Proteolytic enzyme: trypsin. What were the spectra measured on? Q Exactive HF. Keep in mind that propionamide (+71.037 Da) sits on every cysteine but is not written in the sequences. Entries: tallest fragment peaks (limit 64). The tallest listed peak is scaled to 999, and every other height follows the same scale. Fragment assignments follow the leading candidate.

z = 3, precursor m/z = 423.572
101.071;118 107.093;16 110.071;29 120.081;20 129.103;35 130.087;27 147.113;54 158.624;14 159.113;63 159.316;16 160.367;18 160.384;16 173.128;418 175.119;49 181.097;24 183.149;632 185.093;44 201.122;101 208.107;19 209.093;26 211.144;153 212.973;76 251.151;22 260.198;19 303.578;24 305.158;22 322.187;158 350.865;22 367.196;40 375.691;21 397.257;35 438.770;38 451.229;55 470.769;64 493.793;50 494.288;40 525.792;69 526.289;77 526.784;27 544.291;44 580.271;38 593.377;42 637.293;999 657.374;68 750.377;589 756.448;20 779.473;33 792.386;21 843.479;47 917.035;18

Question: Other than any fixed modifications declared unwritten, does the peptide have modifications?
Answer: Yes, it carries oxidation on M8.

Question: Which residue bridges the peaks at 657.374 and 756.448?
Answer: Between the peaks lies a gap of 99.074, matching valine (V), for which the residue mass is 99.068.

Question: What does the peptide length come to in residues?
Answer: Residue count: 11.

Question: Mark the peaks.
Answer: 101.071 imm. Q; 110.071 imm. H; 129.103 y1-H2O; 130.087 y1-NH3; 147.113 y1; 173.128 a2; 201.122 b2; 260.198 y2; 397.257 y3; 438.770 y8-CH4SO++; 470.769 y8++; 525.792 y9-H2O++; 526.289 y9-NH3++; 544.291 y4; 593.377 y5-CH4SO; 657.374 y5; 756.448 y6; 843.479 y7

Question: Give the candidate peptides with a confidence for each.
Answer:
* SLQPSVLM[Oxidation]HLK 99%

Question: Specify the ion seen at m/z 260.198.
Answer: m/z 260.198 represents y2, namely the last 2 residues (LK), charge 1+.

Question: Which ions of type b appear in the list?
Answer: b2.

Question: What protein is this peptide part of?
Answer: COMM domain-containing protein 5 (COMMD5, Q5E9K1), residues 171 to 181.